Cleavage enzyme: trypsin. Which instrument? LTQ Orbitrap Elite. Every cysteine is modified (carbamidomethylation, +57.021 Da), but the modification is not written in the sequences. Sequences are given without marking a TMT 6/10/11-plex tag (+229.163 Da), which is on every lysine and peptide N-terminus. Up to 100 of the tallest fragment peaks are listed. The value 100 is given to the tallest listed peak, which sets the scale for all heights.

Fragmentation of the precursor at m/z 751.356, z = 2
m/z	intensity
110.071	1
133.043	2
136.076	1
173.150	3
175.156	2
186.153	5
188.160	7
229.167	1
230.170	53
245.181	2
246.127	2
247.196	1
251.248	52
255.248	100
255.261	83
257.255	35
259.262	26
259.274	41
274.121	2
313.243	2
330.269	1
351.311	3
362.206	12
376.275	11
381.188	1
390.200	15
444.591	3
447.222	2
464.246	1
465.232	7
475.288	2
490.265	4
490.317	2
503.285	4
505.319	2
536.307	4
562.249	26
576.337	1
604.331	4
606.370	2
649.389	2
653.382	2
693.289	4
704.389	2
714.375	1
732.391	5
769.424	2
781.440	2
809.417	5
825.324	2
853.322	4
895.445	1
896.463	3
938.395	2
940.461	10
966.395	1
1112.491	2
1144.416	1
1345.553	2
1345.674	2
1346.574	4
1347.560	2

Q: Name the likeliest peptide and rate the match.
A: CGN[+0.9840]MCLCK (confidence 99%)

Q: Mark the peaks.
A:
133.043 → C(cam) immonium
230.170 → intact tag
362.206 → a1
376.275 → y1
390.200 → b1
447.222 → b2
536.307 → y2
562.249 → b3
649.389 → y3
693.289 → b4
809.417 → y4
825.324 → a5
853.322 → b5
940.461 → y5
966.395 → b6

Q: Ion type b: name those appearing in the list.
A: b1, b2, b3, b4, b5 and b6.

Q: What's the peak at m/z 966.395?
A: Ion: b6. m/z: 966.395. Corresponds to the first 6 residues (CGNMCL), charge 1+.